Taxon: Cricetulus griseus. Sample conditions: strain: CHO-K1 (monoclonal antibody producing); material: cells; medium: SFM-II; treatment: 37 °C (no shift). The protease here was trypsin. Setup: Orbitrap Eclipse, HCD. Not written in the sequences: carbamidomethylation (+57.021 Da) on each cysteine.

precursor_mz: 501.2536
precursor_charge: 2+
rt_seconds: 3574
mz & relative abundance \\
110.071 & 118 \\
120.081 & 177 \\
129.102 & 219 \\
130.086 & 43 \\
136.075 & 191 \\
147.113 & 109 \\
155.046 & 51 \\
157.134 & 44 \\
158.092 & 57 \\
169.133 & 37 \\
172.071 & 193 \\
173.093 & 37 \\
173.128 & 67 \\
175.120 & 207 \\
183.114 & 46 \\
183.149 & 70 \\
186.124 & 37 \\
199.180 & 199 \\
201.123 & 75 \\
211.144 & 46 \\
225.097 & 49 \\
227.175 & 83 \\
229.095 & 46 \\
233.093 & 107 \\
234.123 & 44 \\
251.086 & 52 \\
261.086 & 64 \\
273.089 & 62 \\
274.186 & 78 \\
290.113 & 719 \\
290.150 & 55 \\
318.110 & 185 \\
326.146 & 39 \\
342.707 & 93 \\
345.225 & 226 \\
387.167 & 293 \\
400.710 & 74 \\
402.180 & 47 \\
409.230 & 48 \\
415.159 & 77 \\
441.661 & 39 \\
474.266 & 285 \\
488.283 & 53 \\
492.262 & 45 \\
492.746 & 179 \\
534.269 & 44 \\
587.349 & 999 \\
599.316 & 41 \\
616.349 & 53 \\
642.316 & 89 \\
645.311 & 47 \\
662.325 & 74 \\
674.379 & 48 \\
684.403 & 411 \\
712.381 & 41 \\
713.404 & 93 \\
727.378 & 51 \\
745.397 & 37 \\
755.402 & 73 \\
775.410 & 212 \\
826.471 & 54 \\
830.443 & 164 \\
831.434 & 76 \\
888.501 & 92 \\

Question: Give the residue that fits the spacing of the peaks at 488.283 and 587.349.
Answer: The residue mass of valine (V) is 99.068, which matches the gap of 99.066.

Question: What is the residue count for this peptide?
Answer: The peptide is 9 residues long.

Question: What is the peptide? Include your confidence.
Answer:
- GNENVEALR	95%

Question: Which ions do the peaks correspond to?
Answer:
m/z 155.046: b2-NH3
m/z 158.092: y1-NH3
m/z 172.071: b2
m/z 175.120: y1
m/z 387.167: a4
m/z 415.159: b4
m/z 488.283: y4
m/z 492.746: parent-NH3^2+
m/z 587.349: y5
m/z 830.443: y7

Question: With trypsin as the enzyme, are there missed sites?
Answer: No site was missed.

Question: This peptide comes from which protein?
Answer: ATP-binding cassette sub-family A member 5 (I79_006548, G3H850), residues 225 to 233; number of other genes with the same peptide: 1.

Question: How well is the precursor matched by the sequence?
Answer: theoretical_mz=501.2542; error=-1.1 ppm.